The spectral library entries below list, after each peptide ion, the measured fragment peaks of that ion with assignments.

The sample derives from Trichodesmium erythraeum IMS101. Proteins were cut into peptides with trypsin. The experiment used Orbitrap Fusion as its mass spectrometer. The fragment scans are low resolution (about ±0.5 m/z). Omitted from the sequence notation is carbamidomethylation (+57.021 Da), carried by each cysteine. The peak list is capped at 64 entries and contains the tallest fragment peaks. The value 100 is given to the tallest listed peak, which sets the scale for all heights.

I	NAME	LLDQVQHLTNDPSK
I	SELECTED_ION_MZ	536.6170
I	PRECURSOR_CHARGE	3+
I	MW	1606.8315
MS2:
[129.22]=9
[130.22]=8
[136.13]=18
[147.09]=19 [y1]
[176.11]=19
[199.23]=64 [a2]
[200.25]=11
[216.15]=8 [y2-H2O]
[221.13]=21
[227.16]=20 [b2]
[231.17]=11
[234.19]=25 [y2]
[244.09]=30
[249.15]=10
[281.12]=9
[299.10]=9
[305.24]=10
[313.18]=11 [y3-H2O]
[331.19]=100 [y3]
[332.19]=17
[343.11]=11
[357.17]=11
[359.09]=10
[376.21]=17
[377.21]=12
[402.71]=14
[414.98]=13
[446.21]=9 [y4]
[456.17]=10 [y8^2]
[475.27]=12
[476.26]=11
[520.29]=8 [y9^2]
[546.33]=16
[547.26]=15
[560.29]=12 [y5]
[581.26]=26
[582.23]=8
[608.26]=15
[625.27]=10
[661.27]=24 [y6]
[691.31]=28 [y12^2]
[691.78]=21
[692.26]=20
[693.32]=30
[694.36]=41
[718.35]=18
[721.32]=17
[747.84]=15 [y13^2]
[748.31]=12
[774.34]=28 [y7]
[775.37]=12 [y7 M+1]
[782.40]=11
[804.41]=11
[805.35]=16
[822.38]=27
[911.42]=28 [y8]
[912.44]=17 [y8 M+1]
[919.39]=9
[923.41]=9
[1022.45]=15 [y9-NH3]
[1039.44]=13 [y9]
[1051.41]=26
[1052.40]=14
[1164.55]=12
//
Confidence in the match: 0.99